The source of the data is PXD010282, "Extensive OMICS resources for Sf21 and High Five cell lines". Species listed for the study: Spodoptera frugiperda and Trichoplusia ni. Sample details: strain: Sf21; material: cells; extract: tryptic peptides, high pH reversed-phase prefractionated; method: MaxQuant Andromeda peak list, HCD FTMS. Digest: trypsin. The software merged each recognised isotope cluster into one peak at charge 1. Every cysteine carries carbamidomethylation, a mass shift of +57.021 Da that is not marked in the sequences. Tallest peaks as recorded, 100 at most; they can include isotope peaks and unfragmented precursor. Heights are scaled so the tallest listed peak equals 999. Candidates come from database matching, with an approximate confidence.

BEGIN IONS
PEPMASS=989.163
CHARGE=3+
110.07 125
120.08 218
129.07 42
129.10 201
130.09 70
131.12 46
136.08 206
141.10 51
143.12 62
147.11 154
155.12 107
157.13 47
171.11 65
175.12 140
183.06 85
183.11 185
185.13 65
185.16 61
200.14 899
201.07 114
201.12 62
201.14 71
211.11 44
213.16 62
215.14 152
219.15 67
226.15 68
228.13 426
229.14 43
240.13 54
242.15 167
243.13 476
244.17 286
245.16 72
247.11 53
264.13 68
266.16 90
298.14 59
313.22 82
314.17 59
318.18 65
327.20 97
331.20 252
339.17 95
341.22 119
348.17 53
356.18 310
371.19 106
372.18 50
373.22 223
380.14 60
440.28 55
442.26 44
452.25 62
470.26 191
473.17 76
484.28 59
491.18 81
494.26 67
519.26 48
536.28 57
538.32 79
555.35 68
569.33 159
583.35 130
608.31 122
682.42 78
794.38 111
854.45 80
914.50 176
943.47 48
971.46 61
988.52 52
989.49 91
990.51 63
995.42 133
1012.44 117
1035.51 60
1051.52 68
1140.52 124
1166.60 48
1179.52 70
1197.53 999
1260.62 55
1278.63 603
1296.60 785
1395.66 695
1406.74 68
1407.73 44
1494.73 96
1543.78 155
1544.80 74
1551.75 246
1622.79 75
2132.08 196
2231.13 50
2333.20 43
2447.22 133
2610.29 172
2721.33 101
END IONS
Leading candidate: NLQYDTVFVNLDHKPEW[+31.9898]LLNYSPK (85%)
Theoretical neutral mass: 2964.4658 Da | Matched intensity: 39% | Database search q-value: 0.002
Annotated peaks: 110.07 is immonium H, 120.08 is immonium F, 129.10 is y1-H2O, 130.09 is y1-NH3, 136.08 is immonium Y, 147.11 is y1, 200.14 is a2, 201.14 is a2 isotope, 211.11 is b2-NH3, 226.15 is y2-H2O, 228.13 is b2, 229.14 is b2 isotope, 244.17 is y2, 314.17 is y3-NH3, 327.20 is internal-VNL, 331.20 is y3, 339.17 is b3-NH3, 341.22 is internal-LLN, 380.14 is internal-YDT, 494.26 is y4, 519.26 is b4, 608.31 is y5, 943.47 is y15 2+, 1035.51 is y8-NH3, 1166.60 is y19 2+, 1260.62 is y10-H2O, 1278.63 is y10, 1406.74 is y11, 1543.78 is y12, 1544.80 is y12 isotope, 2132.08 is y17, 2231.13 is y18, 2447.22 is y20, 2610.29 is y21, 2721.33 is y22-NH3